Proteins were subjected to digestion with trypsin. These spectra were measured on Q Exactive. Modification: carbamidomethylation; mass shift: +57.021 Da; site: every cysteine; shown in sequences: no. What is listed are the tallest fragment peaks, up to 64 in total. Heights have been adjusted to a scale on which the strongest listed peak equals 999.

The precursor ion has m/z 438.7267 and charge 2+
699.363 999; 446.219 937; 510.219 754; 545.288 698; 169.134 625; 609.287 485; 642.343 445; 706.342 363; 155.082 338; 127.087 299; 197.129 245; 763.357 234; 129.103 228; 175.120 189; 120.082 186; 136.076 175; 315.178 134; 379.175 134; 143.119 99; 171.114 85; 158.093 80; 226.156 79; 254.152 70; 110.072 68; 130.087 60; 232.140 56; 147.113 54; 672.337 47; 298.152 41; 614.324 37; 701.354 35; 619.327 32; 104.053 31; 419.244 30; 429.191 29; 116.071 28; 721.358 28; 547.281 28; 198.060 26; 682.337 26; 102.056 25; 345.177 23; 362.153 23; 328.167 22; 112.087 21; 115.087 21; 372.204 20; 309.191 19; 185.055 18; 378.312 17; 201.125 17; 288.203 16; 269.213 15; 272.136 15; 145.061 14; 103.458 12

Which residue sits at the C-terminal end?
Arginine, i.e. R.

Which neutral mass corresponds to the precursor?
875.439 Da, which is the difference m/z − 1.00728 multiplied by 2.

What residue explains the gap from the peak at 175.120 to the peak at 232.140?
The residue mass of glycine (G) is 57.021, which matches the gap of 57.020.

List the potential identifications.
IGPVMM(ox)GR, 98%

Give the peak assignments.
{"Imm-M": 104.05, "Imm-R-NH3": 112.09, "a2": 143.12, "y1-NH3": 158.09, "b2": 171.11, "y1": 175.12, "y2": 232.14, "int GPV": 254.15, "y3-CH4SO": 315.18, "int PVM": 328.17, "y3-NH3": 362.15, "y3": 379.18, "y4-CH4SO": 446.22, "y4": 510.22, "y5-CH4SO": 545.29, "y5": 609.29, "y6-CH4SO": 642.34, "y7-CH4SO": 699.36, "y6": 706.34, "y7": 763.36}

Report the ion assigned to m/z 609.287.
mz=609.287; ion=y5; description=the last 5 residues (VMMGR), charge 1+

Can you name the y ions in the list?
y1, y2, y3, y4, y5, y6 and y7.